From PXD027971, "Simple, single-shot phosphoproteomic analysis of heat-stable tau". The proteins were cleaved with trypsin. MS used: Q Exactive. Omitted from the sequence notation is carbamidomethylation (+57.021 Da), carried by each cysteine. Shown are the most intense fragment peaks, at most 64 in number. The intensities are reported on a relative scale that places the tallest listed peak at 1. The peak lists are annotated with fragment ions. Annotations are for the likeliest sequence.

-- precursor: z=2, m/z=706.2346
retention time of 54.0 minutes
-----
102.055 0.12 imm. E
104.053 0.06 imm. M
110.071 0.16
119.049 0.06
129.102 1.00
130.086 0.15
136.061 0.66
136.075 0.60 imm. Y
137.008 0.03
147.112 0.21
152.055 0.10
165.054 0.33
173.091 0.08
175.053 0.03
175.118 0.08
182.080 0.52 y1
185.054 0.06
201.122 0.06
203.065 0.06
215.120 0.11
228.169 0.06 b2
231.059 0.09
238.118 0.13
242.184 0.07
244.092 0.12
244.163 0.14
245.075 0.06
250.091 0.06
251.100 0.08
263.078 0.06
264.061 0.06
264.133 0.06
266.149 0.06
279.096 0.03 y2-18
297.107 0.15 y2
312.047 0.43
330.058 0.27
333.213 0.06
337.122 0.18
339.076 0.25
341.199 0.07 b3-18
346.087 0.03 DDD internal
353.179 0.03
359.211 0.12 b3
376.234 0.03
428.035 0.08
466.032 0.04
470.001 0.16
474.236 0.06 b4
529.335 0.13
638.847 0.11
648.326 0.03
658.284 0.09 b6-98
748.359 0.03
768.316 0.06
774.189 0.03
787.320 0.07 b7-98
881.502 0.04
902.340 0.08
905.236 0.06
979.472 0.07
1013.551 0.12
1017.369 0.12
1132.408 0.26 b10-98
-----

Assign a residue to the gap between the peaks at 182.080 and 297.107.
The spacing comes out at 115.027. That corresponds to aspartate (D), residue mass 115.027.

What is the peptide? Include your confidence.
- KVMDS(ph)DEDDDY (prob. 99%)

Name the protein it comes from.
Programmed cell death protein 5 (PDCD5, F6S8R2, Macaca mulatta), residues 115 to 125 (other genes whose proteins hold it: 2).

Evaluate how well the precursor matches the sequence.
The theoretical m/z is 706.2340, which gives an error of +0.9 ppm.